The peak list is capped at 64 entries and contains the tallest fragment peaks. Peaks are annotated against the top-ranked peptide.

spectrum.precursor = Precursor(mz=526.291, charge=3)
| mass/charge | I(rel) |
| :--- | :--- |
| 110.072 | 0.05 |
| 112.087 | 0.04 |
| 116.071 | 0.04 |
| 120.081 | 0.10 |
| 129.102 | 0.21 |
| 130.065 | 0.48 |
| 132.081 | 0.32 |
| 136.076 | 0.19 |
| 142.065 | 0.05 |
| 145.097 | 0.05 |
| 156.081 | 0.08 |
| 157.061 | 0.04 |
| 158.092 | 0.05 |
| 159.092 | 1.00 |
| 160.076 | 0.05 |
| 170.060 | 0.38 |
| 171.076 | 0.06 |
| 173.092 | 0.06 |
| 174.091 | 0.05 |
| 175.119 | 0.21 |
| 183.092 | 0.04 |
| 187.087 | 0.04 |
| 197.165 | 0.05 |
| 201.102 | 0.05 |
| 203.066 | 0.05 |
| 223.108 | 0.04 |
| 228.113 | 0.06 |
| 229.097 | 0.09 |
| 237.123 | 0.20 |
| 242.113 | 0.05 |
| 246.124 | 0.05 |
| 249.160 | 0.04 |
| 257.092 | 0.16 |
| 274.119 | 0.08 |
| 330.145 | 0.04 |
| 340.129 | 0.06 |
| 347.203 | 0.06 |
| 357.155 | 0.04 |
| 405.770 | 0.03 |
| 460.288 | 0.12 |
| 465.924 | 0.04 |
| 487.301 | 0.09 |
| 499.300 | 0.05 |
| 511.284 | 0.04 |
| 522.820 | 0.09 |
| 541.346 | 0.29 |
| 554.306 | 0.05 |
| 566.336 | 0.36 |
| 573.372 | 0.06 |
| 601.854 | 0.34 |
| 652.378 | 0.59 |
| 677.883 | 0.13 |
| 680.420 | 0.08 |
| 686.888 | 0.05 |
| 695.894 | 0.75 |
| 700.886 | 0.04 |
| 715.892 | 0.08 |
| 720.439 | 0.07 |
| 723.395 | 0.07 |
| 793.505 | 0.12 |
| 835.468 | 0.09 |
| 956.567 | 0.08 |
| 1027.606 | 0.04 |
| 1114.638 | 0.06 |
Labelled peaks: 175.119 (y1), 541.346 (y5), 405.770 (y7^2), 487.301 (y8^2), 522.820 (y9^2), 566.336 (y10^2), 601.854 (y11^2), 652.378 (y12^2), 695.894 (y13^2), 274.119 (b2), 158.092 (y1-17), 680.420 (y6-17), 793.505 (y7-17), 956.567 (y8-17), 1027.606 (y9-17), 1114.638 (y10-17), 686.888 (y13-18^2), 357.155 (b3-18), 246.124 (a2), 145.097 (internal TA-28), 173.092 (internal TA), 112.087 (R-17 immonium), 136.076 (Y immonium), 159.092 (W immonium)
Best hit: WSTASAYLRPVLGR
Match confidence: 0.99
Other possibilities: none
PTMs: none
Elemental formula: C72H113N21O19
Calculated mass: 1575.8522 Da
Protein match: Choline dehydrogenase (chdh, A0A8P4KQV1)
Organism: Dicentrarchus labrax
Probably co-isolated: KIEEIKDFLLTAR, 3+, precursor 525.98. Ions: 347.203 (y3), 460.288 (y4), 573.372 (y5), 720.439 (y6), 835.468 (y7)

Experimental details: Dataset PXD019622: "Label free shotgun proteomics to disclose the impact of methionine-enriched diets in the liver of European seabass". The material is from Dicentrarchus labrax. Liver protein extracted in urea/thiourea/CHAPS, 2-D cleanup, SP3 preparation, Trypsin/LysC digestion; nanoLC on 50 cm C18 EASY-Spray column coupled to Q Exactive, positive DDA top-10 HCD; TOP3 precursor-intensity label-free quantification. Sample details: material: liver; time: 85 days of feeding. Digestion protease: trypsin. Instrument of acquisition: Q Exactive.